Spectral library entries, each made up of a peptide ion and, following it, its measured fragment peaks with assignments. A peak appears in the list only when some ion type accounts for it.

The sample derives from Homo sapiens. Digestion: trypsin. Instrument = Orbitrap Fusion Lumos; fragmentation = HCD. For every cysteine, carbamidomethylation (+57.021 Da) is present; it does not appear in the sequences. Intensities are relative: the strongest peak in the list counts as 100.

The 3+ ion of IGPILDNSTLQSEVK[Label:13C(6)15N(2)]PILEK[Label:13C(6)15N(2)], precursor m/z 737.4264
916.017[100.0][y16^2+i] 915.515[78.9][y16^2] 681.059[55.2][y18^3+i] 1058.643[55.1][y9] 607.393[53.3][y5]
858.972[51.8][y15^2] 680.726[38.1][y18^3] 1186.696[31.4][y10] 268.165[26.7][b3] 1049.097[22.1][y19^2]
972.054[20.8][y17^2] 155.127[20.3][y1] 743.502[20.1][y6] 353.256[19.7][a4] 842.569[19.0][y7]
801.461[17.5][y14^2] 240.170[14.7][a3] 284.167[14.6][y2] 971.608[12.8][y8] 381.253[11.7][b4]
529.827[11.5][y9^2] 744.441[10.9][y13^2]
Chance of being right: 99%

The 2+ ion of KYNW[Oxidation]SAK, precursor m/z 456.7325
784.364[100.0][y6] 129.101[94.4][y1-H2O] 621.298[49.3][y5] 147.112[34.6][y1] 448.220[31.6][parent-NH3^2]
489.246[29.7][y4-H2O] 305.181[23.3][y3] 130.085[23.0][y1-NH3] 136.075[18.6][immonium Y] 767.344[12.8][y6-NH3]
766.354[12.6][b6] 507.257[11.5][y4] 389.182[11.3][b3-NH3] 603.289[11.1][y5-H2O] 218.149[10.8][y2]
604.276[10.1][y5-NH3] 406.209[7.3][b3] 480.190[6.9][internal YNW[Oxidation]] 749.327[6.8][b6-NH3] 591.255[6.3][b4-NH3]
274.155[5.4][b2-H2O] 200.139[5.3][y2-H2O]
Chance of being right: 90%

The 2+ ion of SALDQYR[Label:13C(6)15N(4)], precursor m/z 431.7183
591.278[100.0][y4] 704.362[98.0][y5] 131.081[64.6][a2] 476.250[63.9][y3] 185.127[36.3][y1]
159.076[28.1][b2] 136.075[22.5][immonium Y] 775.400[11.0][y6] 201.123[10.2][internal LD-CO] 348.191[9.0][y2]
459.227[6.4][y3-NH3] 229.119[5.5][internal LD] 244.092[4.9][internal DQ]
Chance of being right: 99%

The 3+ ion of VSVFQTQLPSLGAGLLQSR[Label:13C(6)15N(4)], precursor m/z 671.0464
811.469[100.0][y8] 683.410[65.1][y6] 1108.639[49.2][y11] 513.302[38.9][y4] 754.441[25.3][y7]
120.080[23.1][immonium F] 400.218[20.5][y3] 1011.584[20.5][y10] 554.823[20.0][y11^2] 924.555[17.3][y9]
242.150[16.9][internal QL] 903.496[15.7][b8] 167.081[14.1][internal PS-H2O] 268.165[13.8][b3-H2O] 790.408[13.2][b7]
185.091[11.9][internal PS] 772.401[11.3][b7-H2O] 626.389[11.2][y5] 276.134[10.5][internal FQ] 230.113[9.6][internal QT]
185.127[9.3][y1] 187.107[8.7][b2] 272.161[8.5][y2] 280.166[8.5][internal LPS-H2O] 886.491[8.1][b8-H2O+i]
885.488[7.8][b8-H2O] 157.097[6.5][internal PS-CO] 1090.621[6.0][y11-H2O] 143.118[5.5][internal LG-CO] 298.177[5.0][internal LPS]
433.247[4.8][b4] 201.123[4.8][internal SL] 171.113[4.8][internal LG]
Chance of being right: 99%

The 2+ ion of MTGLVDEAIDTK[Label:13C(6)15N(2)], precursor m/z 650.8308
1068.567[100.0][y10] 898.462[94.9][y8] 799.396[92.1][y7] 233.095[40.2][b2] 684.362[38.8][y6]
205.101[37.8][a2] 1169.616[37.6][y11] 272.107[37.2][b3-H2O] 375.208[31.2][a4] 256.175[31.1][y2]
555.320[30.7][y5] 290.117[30.5][b3] 371.201[27.1][y3] 272.161[23.9][internal TGL] 185.128[20.0][internal AI]
157.133[17.7][internal AI-CO] 1011.550[17.5][y9] 403.200[16.4][b4] 137.116[13.3][y1-H2O] 155.127[11.9][y1]
484.286[11.3][y4] 217.082[11.3][internal DT]
Chance of being right: 99%